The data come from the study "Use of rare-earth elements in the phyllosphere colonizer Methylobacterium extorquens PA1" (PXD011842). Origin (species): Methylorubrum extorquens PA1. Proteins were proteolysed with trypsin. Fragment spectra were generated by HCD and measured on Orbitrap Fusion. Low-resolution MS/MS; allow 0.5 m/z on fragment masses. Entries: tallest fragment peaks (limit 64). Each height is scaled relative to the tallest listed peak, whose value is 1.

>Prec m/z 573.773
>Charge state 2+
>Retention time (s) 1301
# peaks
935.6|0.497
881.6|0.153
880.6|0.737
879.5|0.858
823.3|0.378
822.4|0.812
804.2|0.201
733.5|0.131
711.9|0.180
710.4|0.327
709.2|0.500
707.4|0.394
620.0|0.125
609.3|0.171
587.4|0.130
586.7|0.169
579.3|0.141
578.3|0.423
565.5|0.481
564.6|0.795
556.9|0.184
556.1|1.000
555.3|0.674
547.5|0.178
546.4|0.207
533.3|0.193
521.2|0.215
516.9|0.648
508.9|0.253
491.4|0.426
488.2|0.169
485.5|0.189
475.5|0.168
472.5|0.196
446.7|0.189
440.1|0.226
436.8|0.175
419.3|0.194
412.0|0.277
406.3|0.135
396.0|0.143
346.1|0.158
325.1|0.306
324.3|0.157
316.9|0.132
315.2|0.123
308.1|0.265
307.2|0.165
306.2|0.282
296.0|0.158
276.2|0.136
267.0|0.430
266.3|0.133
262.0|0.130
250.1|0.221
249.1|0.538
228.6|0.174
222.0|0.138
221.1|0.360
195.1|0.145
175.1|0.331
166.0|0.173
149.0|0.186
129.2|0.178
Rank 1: NPLDESGSTAR
Posterior probability: 99%
Other candidates: n/a
Mods: none; Share of listed intensity explained: 31%; Protein: Mg-protoporphyrin IX chelatase (bchI, A0AAX3W8N2); Protein's organism: Methylorubrum extorquens; Precursor neutral mass: 1145.531 Da; Order not fixed by the main ion series: G7-A10
Assignments: y1 at 175.1 | b2-NH3 at 195.1 | b3-NH3 at 308.1 | b3 at 325.1 | b4 at 440.1 | y5 at 491.4 | y10(2+) at 516.9 | prec-H2O(2+) at 564.6 | y6 at 578.3 | y6+i at 579.3 | y7 at 707.4 | y8 at 822.4 | y8+i at 823.3 | y9 at 935.6